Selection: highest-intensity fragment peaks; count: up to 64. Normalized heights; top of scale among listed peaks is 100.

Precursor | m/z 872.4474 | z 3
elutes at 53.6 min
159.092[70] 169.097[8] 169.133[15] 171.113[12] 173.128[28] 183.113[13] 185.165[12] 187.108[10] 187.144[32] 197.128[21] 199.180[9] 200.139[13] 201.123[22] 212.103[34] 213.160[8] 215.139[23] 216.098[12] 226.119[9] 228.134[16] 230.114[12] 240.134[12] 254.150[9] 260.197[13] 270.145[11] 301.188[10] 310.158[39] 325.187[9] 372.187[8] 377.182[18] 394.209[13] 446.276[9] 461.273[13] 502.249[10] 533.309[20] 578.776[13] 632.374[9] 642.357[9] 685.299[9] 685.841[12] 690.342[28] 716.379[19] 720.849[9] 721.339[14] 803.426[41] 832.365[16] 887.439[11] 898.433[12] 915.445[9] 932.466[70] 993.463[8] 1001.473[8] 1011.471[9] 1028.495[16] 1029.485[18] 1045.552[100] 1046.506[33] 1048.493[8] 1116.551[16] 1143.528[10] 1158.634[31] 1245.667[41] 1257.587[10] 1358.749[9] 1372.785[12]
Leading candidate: TIFK[+226.0776]TDNPNLSIIEINDNSIK (high)
Modifications: biotinylation on K4
Calculated monoisotopic mass: 2614.3313 Da
Precursor mass error: -4.2 ppm
Share of listed intensity explained: 51%
Bond coverage: 11 of 20
Protein: RE12073p (Trabd, Q9VG01)
Order taken from the database: T1-I2, F3-K4, T5-N7, P8-N9, I13-E14, N16-D17, N18-S19, I20-K21
What each peak is: 1045.552 [y9], 803.426 [y7], 1245.667 [y11], 212.103 [int NP], 1046.506 [b7], 187.144 [a2], 1158.634 [y10], 173.128 [int LS-CO], 690.342 [y6], 215.139 [b2], 201.123 [int LS], 197.128 [b2-H2O], 716.379 [b4], 1028.495 [b7-H2O], 228.134 [int NL], 260.197 [y2], 183.113 [int LS-H2O], 200.139 [int NL-CO], 461.273 [y4], 685.841 [b10 2+], 1257.587 [b9], 502.249 [int FK[+226.0776]], 1358.749 [y12], 325.187 [int PNL], 685.299 [int K[+226.0776]TDN], 720.849 [b11-NH3 2+]

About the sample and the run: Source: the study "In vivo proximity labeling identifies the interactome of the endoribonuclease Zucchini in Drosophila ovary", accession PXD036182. Source organism: Drosophila melanogaster. Experimental condition: material: ovary; genotype: transgenic Zucchini-TurboID; treatment: bait: Zucchini-TurboID; extract: streptavidin-enriched biotinylated peptides. enzyme=trypsin. Mass spectrometer Orbitrap Eclipse, fragmentation HCD.